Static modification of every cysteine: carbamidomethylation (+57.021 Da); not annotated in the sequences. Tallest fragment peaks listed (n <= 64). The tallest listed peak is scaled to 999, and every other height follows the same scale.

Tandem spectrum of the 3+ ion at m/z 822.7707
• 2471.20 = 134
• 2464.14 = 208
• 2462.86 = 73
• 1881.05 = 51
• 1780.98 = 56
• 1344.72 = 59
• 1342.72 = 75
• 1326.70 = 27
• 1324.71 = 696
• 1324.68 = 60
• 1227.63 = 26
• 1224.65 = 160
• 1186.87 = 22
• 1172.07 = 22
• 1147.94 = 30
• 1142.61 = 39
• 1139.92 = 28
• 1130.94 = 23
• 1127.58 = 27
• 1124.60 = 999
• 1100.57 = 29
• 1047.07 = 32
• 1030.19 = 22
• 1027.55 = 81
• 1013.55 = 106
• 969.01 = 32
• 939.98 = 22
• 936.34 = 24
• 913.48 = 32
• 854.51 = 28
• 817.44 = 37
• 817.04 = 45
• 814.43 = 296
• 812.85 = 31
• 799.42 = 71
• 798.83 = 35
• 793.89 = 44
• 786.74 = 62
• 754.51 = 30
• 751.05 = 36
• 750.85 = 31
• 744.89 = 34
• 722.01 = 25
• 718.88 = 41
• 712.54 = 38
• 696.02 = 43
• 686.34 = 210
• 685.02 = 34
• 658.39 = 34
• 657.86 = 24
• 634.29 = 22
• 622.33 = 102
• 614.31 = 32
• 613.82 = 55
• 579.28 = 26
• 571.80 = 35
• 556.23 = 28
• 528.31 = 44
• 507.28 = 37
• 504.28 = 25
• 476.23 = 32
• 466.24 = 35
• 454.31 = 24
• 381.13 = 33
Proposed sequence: SEEIQVIK[hydroxyisobutyryl]ETVPNVPQEALEK
Posterior probability: 40%
Precursor neutral mass: 2465.290 Da
Explained peaks:
814.43  y7
1027.55  y9
1124.60  y10
1324.71  y12
1780.98  y15
686.34  b6
799.42  b7
1013.55  b8
507.28  b8++
1142.61  b9
571.80  b9++
622.33  b10++
1342.72  b11
718.88  y13-NH3++

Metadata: Sample origin: Mus musculus. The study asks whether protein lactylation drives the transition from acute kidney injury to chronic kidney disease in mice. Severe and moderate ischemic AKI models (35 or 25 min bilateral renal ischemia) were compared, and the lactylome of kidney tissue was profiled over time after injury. The sample: material: kidney. Peptides were produced with trypsin as the protease. Spectra were acquired on timsTOF Pro. Fragment m/z values are singly charged equivalents where a charge could be assigned, and as recorded otherwise.